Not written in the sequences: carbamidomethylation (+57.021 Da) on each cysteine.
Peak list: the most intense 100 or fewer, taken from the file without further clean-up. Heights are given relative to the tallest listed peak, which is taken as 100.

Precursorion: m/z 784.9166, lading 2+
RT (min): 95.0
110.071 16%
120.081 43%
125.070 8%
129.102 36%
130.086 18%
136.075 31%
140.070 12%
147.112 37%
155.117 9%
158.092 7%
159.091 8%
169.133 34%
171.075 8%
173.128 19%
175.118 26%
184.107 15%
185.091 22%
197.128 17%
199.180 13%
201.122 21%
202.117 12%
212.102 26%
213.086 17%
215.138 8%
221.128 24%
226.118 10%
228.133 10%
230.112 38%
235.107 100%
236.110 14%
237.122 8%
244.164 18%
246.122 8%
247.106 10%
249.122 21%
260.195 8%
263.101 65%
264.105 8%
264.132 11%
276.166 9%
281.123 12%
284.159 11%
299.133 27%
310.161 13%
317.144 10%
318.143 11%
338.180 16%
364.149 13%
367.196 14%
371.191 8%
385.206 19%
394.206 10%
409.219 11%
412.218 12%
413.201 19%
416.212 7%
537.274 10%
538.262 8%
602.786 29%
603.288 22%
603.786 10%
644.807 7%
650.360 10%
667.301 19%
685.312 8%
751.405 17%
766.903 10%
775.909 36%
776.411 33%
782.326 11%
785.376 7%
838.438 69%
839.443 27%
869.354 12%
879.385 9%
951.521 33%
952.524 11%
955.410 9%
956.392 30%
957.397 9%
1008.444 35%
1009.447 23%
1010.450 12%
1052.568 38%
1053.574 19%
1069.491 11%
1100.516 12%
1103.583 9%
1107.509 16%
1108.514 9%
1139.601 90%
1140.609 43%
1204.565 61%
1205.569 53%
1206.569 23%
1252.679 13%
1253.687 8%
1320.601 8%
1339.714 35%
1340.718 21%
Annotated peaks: y1 +R (175.118), y3 +FS (409.219), y4 +Q (537.274), y5 +I (650.360), y6 +T (751.405), y7 +S (838.438), y8 +L (951.521), y9 +T (1052.568), y10 +S (1139.601), y11 +I (1252.679), y12 +S (1339.714), b2 +QT (230.112), b3 +S (317.144), y1-17 (158.092), b2-18 (212.102), b2-17 (213.086), b3-18 (299.133), b4-18 (412.218), b4-17 (413.201), a2 (202.117), precursor-18^2 (775.909), immonium F (120.081), precursor-18^2 13C (776.411), y7 13C (839.443), y8 13C (952.524), y9 13C (1053.574), y10 13C (1140.609), y11 13C (1253.687), y12 13C (1340.718)
Best match: QTSISTLSTIQFSR
Conf.: 0.99
Next best: none found
PTMs: none; Theoretical neutral mass: 1567.8206 Da; Precursor error: -1.2 ppm; Share of listed intensity explained: 38%; Cleavages seen: 11 of 13; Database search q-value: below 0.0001; Source protein: Envoplakin-like (LOC115575925, A0A671TZM8); Neutral mass: 1567.819 Da

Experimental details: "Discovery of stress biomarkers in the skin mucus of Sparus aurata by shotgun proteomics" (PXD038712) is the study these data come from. Sample from Sparus aurata. Sample details: material: skin mucus; treatment: hypoxia. Proteolysis: trypsin. The measurements were made on Q Exactive.